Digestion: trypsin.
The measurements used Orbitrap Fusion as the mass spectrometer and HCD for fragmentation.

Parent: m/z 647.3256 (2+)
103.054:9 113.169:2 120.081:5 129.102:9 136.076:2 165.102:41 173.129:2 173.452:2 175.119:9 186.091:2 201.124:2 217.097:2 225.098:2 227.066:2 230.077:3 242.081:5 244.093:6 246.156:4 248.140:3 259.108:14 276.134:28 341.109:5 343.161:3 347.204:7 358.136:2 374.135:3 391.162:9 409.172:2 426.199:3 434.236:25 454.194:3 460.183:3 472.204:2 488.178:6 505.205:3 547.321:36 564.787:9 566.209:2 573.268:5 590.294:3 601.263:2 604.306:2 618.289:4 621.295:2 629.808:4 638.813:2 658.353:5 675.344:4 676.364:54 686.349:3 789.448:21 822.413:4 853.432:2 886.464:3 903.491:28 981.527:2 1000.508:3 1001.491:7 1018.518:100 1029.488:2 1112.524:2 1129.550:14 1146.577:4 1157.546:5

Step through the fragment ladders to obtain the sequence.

Since the precursor at m/z 647.3256 has charge 2+, its neutral mass is 1292.637 Da.

The y-ion series, read from the C-terminus, with a start of 19.018 (water plus a proton):
y1 175.119: +156.101 = R
y2 246.156: +71.037 = A
y3 347.204: +101.048 = T
y4 434.236: +87.032 = S
y5 547.321: +113.085 = L/I
y6 676.364: +129.043 = E
y7 789.448: +113.084 = L/I
y8 903.491: +114.043 = N
y9 1018.518: +115.027 = D
y10 1146.577: +128.059 = Q
From the final y ion to the whole peptide (MH+): 147.07 = F

b series, reading in from the N-terminus, initial value a proton (1.007):
b2 276.134: +275.127 = maybe F + Q, or K + M(+15.99); order not shown
b3 391.162: +115.028 = D
b4 505.205: +114.043 = N
b5 618.289: +113.084 = L/I

The peptide assignment is FQDNLELSTAR, for which the calculated mass is 1292.636 Da. The masses do not tell L from I, so that choice is not read from the ladders.

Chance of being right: 0.99
Fragment assignments:
  175.12 y(1)
  246.16 y(2)
  347.20 y(3)
  434.24 y(4)
  547.32 y(5)
  676.36 y(6)
  789.45 y(7)
  903.49 y(8)
  1018.52 y(9)
  1146.58 y(10)
  276.13 b(2)
  391.16 b(3)
  505.21 b(4)
  618.29 b(5)
  658.35 y(6)-H2O
  886.46 y(8)-NH3
  1000.51 y(9)-H2O
  1001.49 y(9)-NH3
  1129.55 y(10)-NH3
  564.79 y(10)-H2O++
  259.11 b(2)-NH3
  374.14 b(3)-NH3
  488.18 b(4)-NH3
  601.26 b(5)-NH3
  248.14 a(2)
  590.29 a(5)
  638.81 precursor-NH3++
  173.13 internal LS-CO
  201.12 internal LS
  230.08 internal DN
  244.09 internal QD
  343.16 internal DNL
  358.14 internal QDN
  472.20 internal DNLE
  120.08 imm F